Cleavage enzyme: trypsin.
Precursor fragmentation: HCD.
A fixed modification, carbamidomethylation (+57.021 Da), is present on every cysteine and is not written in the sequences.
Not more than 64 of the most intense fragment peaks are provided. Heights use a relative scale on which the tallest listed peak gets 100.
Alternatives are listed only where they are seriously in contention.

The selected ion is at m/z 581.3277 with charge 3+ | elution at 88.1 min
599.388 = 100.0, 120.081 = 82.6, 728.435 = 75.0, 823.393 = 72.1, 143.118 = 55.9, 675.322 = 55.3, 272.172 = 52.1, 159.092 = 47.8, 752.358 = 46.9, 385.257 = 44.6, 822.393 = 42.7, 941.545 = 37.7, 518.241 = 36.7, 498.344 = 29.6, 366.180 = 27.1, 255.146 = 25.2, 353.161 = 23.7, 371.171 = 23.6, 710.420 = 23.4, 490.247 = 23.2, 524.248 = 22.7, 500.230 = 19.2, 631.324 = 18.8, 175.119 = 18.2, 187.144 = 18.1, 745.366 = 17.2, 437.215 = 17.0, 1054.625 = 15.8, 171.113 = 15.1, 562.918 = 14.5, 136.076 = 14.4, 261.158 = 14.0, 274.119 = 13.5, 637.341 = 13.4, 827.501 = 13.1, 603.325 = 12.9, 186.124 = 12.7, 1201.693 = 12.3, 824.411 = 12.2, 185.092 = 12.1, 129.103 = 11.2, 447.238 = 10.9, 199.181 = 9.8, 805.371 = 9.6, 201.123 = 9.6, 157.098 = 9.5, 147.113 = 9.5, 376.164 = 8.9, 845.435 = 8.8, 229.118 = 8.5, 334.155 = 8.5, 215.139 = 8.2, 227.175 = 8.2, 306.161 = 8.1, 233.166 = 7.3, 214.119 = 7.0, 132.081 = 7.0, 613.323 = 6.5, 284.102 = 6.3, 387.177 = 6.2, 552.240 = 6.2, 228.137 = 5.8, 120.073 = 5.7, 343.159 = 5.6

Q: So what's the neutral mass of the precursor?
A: 1740.961 Da, calculated as (m/z − 1.00728) × 3.

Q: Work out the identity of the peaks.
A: 120.081 immonium F | 143.118 a2 | 157.098 internal PS-CO | 159.092 immonium W | 171.113 b2 | 175.119 y1 | 185.092 internal PS | 186.124 internal NV-CO | 187.144 internal TL-CO | 199.181 internal LI-CO | 214.119 internal NV | 215.139 internal TL | 227.175 internal LI | 228.137 internal IN | 255.146 y2-NH3 | 272.172 y2 | 274.119 internal SW | 306.161 internal WF-CO | 334.155 internal WF | 343.159 internal NVE | 353.161 internal PSW-H2O | 371.171 internal PSW | 385.257 y3 | 498.344 y4 | 518.241 internal PSWF | 599.388 y5 | 631.324 internal PSWFI | 710.420 y6-H2O | 728.435 y6 | 745.366 internal PSWFIN | 827.501 y7 | 941.545 y8 | 1054.625 y9 | 1201.693 y10

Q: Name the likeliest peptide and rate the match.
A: AVPSWFINVETLIPR
Assignment confidence: secure
Probable co-eluting peptide: DLHASLDAVFGGNWNK (3+, m/z 581.96): 147.113 y1 | 229.118 b2 | 261.158 y2 | 366.180 b3 | 437.215 b4 | 447.238 y3 | 524.248 b5 | 675.322 y6 | 752.358 b7 | 822.393 y7 | 823.393 b8